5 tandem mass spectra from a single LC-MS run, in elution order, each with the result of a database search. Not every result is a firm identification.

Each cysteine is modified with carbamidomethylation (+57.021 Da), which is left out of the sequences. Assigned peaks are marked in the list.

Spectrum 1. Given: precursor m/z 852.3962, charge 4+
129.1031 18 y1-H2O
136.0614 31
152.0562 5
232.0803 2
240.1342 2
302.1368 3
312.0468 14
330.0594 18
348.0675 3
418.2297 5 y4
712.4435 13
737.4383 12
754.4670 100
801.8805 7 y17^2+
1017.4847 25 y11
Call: KT[Phospho]EAPAAPAAQETKSDGAPASDSKPGSSEAAPSSK - doubtful, 20%; else KTEAPAAPAAQETKS[Phospho]DGAPASDSKPGSSEAAPSSK - doubtful, 20%; else KTEAPAAPAAQET[Phospho]KSDGAPASDSKPGSSEAAPSSK - doubtful, 10%; else none of these - tentative, 50%
The peaks do not settle the modification site.

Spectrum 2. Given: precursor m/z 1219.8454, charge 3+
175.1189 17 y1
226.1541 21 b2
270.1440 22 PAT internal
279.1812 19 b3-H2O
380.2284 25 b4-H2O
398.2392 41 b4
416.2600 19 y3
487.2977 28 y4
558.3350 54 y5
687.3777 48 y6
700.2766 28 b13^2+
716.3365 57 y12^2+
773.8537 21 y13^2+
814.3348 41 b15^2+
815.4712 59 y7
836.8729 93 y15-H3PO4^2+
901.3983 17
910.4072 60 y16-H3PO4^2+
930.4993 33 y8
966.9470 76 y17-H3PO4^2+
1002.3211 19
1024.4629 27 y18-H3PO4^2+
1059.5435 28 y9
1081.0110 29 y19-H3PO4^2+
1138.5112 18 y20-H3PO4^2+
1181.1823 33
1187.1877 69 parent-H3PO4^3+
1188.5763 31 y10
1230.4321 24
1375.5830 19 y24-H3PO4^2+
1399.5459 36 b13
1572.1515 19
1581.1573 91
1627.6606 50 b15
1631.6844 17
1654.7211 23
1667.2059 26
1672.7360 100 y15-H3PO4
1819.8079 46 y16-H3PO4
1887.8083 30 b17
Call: KPATPAEDDEDDDIDLFGS[Phospho]DNEEEDKEAAQLR - confident, 99%
Modified residues: phosphorylation on S19 | Calculated mass: 3656.5163 Da | Explained intensity: 82%

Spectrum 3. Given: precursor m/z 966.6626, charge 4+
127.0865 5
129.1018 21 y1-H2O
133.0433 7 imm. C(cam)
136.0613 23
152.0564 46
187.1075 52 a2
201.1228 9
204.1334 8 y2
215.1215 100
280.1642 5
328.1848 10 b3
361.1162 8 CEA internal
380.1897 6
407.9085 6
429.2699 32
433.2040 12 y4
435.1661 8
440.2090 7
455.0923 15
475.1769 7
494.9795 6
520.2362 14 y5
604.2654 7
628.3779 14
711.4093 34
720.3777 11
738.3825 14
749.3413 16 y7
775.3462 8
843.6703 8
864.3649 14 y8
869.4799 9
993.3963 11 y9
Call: DVISNTSDVIGTCEAADVAQKVDEDS[Phospho]AEDTQSNDGK - doubtful, 15%; else DVISNTS[Phospho]DVIGTCEAADVAQKVDEDSAEDTQSNDGK - doubtful, 15%; else DVIS[Phospho]NTSDVIGTCEAADVAQKVDEDSAEDTQSNDGK - doubtful, 10%; else DVISNT[Phospho]SDVIGTCEAADVAQKVDEDSAEDTQSNDGK - doubtful, 10%; else none of these - tentative, 50%
The peaks do not settle the modification site.

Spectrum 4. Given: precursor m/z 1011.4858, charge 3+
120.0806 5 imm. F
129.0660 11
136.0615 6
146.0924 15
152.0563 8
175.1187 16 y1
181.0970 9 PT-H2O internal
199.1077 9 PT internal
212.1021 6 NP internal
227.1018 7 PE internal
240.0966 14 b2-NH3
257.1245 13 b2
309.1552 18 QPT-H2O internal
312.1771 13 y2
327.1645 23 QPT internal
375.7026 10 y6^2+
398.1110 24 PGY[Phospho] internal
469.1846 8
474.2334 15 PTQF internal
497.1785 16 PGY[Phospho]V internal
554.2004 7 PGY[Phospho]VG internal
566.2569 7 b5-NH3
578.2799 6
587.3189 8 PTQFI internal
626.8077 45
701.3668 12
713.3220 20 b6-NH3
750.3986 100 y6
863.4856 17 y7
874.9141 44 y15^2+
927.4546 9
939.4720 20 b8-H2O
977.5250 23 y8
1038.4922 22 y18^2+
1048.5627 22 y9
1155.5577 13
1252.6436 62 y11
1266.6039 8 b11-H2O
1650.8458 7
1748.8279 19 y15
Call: QQPTQFINPETPGY[Phospho]VGFANLPNQVHR - fairly confident, 90%
Modified residues: phosphorylation on Y14 | Calculated mass: 3031.4342 Da | Explained intensity: 81%

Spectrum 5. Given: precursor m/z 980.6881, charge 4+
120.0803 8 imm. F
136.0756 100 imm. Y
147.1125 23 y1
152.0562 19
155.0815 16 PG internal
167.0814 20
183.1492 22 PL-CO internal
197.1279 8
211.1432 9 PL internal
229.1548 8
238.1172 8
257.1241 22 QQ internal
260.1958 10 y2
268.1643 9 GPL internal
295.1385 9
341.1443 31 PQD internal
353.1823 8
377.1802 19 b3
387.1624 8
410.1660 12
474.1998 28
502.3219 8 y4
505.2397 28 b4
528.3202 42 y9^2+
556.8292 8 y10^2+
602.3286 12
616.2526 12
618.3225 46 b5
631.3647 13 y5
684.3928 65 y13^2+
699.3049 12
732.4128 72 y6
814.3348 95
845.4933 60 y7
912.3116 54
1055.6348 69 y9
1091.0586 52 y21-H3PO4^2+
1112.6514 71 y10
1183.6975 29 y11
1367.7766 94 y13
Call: TFQQIQEEEDDDYPGSYS[Phospho]PQDPSAGPLLTEELIK - leaning, 65%; else TFQQIQEEEDDDYPGS[Phospho]YSPQDPSAGPLLTEELIK - doubtful, 20%; else none of these - doubtful, 15%
The peaks do not settle the modification site.

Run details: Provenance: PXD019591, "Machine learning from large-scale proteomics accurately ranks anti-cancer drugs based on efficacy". Organism of origin: Homo sapiens. Recorded for this sample: material: cancer cell line. Protease for the digest: trypsin. Acquired on Q Exactive Plus.